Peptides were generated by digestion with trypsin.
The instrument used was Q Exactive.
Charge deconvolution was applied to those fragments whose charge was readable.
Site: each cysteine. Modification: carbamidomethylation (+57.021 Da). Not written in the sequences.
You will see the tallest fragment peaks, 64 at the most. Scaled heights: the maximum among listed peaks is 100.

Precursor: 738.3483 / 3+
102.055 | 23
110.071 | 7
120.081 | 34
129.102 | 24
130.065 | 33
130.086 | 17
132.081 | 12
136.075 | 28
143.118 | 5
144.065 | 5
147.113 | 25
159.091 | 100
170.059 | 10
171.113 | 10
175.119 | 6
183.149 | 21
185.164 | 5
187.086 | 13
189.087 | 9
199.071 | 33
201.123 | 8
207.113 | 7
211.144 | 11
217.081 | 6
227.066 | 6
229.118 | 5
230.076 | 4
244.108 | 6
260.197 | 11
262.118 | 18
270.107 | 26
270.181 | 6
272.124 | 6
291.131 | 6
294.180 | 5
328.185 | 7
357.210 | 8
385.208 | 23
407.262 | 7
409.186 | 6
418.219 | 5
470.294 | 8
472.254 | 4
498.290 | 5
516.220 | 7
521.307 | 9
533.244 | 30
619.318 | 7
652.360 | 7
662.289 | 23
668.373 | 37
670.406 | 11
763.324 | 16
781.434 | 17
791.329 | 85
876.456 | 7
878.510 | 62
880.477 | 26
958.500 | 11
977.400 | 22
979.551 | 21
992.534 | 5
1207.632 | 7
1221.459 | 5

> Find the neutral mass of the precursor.
In daltons, 2212.023, from (m/z − 1.00728) × 3.

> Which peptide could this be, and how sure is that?
RFNDEEWEDNPIFNFLK (prob. 99%)

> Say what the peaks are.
[(147.113, "y1"), (260.197, "y2"), (407.262, "y3"), (521.307, "y4"), (668.373, "y5"), (878.510, "y7"), (418.219, "b3"), (533.244, "b4"), (662.289, "b5"), (791.329, "b6"), (977.400, "b7"), (1221.459, "b9"), (129.102, "y1-H2O"), (130.086, "y1-NH3"), (516.220, "b4-NH3"), (183.149, "internal-PI-CO"), (211.144, "internal-PI"), (230.076, "internal-ND"), (262.118, "internal-FN"), (409.186, "internal-FNF"), (472.254, "internal-NPIF"), (619.318, "internal-PIFNF"), (102.055, "imm(E)"), (120.081, "imm(F)"), (159.091, "imm(W)")]

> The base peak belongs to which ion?
The signal at m/z 159.091 is annotated imm(W): the immonium ion of tryptophan.

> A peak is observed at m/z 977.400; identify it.
What appears at m/z 977.400 is b7, namely the first 7 residues (RFNDEEW), charge 1+.